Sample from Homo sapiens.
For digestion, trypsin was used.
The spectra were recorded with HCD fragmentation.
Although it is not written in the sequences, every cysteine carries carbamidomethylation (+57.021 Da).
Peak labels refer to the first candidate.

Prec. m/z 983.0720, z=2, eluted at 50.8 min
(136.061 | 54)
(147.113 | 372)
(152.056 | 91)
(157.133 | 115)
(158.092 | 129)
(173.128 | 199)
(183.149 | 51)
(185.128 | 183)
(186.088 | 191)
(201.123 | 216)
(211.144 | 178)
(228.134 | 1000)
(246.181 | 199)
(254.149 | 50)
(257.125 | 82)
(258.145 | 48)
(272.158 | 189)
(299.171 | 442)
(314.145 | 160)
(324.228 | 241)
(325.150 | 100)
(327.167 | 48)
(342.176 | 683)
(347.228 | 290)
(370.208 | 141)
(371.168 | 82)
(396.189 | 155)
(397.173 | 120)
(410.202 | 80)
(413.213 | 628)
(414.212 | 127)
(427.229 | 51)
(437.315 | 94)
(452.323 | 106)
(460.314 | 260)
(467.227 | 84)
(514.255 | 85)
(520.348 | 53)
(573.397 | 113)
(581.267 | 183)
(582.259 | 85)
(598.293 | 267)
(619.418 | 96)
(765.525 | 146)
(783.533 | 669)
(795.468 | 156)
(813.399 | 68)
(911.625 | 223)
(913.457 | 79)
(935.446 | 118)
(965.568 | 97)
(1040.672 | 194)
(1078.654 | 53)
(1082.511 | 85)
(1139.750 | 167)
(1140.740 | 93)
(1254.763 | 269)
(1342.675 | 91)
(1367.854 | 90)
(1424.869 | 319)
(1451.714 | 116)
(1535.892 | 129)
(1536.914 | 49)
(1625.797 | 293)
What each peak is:
* 147.113 = y1
* 246.181 = y2
* 347.228 = y3
* 460.314 = y4
* 573.397 = y5
* 783.533 = y7
* 911.625 = y8
* 1040.672 = y9
* 1254.763 = y11
* 1367.854 = y12
* 1424.869 = y13
* 228.134 = b2
* 342.176 = b3
* 413.213 = b4
* 598.293 = b6
* 765.525 = y7-H2O
* 1535.892 = y14-NH3
* 325.150 = b3-NH3
* 396.189 = b4-NH3
* 581.267 = b6-NH3
* 158.092 = internal-NA-CO
* 173.128 = internal-TV-CO
* 183.149 = internal-PL-CO
* 186.088 = internal-NA
* 201.123 = internal-TV
* 211.144 = internal-PL
* 257.125 = internal-AQG
* 258.145 = internal-EK
* 299.171 = internal-LNA
* 314.145 = internal-NAQ
* 324.228 = internal-PLI
* 370.208 = internal-AQGL
* 371.168 = internal-NAQG
* 427.229 = internal-LNAQ
* 437.315 = internal-PLIL
* 452.323 = internal-KPLI
Putative peptide: (+43.01)-ALNAQGLDVEKPLILTVK (confidence 99%)
PTMs: carbamylation on the N-terminus | Monoisotopic mass: 1964.1306 Da | Bond coverage: 14 of 17 | Organism: Homo sapiens | Stretches of unproven order: A1-L2, D8-V9, P12-L13